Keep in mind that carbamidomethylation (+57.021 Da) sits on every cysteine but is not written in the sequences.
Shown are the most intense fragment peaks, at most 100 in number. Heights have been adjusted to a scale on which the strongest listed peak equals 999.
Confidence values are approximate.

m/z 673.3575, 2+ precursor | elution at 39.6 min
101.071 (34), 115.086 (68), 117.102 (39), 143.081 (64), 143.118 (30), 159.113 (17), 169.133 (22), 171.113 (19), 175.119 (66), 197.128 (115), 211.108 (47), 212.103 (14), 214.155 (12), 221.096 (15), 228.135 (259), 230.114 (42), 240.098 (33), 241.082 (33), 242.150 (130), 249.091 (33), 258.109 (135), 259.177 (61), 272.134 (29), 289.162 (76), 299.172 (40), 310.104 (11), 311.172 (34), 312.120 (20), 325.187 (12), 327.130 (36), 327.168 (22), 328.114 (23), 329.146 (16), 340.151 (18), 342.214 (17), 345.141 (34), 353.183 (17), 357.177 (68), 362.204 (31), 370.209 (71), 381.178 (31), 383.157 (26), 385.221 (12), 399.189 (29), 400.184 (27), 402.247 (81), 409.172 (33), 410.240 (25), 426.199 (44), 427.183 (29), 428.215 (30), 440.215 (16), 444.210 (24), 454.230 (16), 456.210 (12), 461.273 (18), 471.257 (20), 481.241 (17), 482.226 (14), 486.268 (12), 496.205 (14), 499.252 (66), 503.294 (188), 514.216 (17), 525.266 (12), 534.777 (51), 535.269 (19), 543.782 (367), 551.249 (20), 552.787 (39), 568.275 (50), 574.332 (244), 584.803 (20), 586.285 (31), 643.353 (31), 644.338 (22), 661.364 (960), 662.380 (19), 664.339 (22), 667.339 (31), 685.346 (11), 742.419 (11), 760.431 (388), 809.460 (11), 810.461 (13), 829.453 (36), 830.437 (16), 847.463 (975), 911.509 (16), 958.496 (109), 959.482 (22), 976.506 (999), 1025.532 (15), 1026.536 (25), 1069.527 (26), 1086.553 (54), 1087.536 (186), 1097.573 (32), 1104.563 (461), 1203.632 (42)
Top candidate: AAVQESVSATLNR (99%)
Mods: none
Elemental formula: C55H96N18O21
Precursor error: +0.5 ppm
Bonds covered: 11 of 12
Taxon: Pisum sativum
Neutral mass: 1344.700 Da
Assignments: y1+ +R 175.119, y2+ +N 289.162, y3+ +L 402.247, y4+ +T 503.294, y5+ +A 574.332, y6+ +S 661.364, y7+ +V 760.431, y8+ +S 847.463, y9+ +E 976.506, y10+ +Q 1104.563, y10++ 552.787, y11+ +V 1203.632, b2+ +AA 143.081, b3+ +V 242.150, b4+ +Q 370.209, b5+ +E 499.252, b6+ +S 586.285, b7+ +V 685.346, y2-NH3+ 272.134, y3-NH3+ 385.221, y4-NH3+ 486.268, y6-H2O+ 643.353, y6-NH3+ 644.338, y7-H2O+ 742.419, y8-H2O+ 829.453, y8-NH3+ 830.437, y9-H2O+ 958.496, y9-NH3+ 959.482, y10-H2O+ 1086.553, y10-NH3+ 1087.536, y10-H2O++ 543.782, b4-NH3+ 353.183, b5-H2O+ 481.241, b5-NH3+ 482.226, b6-H2O+ 568.275, b7-H2O+ 667.339, a2+ 115.086, a3+ 214.155, a4+ 342.214, a5+ 471.257, int(AV-CO) 143.118, int(AV) 171.113, int(VQ) 228.135, int(QE-CO) 230.114, int(QE-H2O) 240.098, int(QE) 258.109, int(AVQ) 299.172, int(QES-H2O) 327.130, int(QES) 345.141, int(VQE) 357.177, int(AVQE) 428.215, int(VQES) 444.210, imm. Q 101.071

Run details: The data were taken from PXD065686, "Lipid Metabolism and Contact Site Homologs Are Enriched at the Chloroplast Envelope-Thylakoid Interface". Species: Lathyrus oleraceus. Conditions of this sample: material: chloroplast membrane fraction; extract: sucrose gradient membrane fraction, in-gel tryptic digest. Proteins were cut into peptides with trypsin. Measured on Orbitrap Eclipse.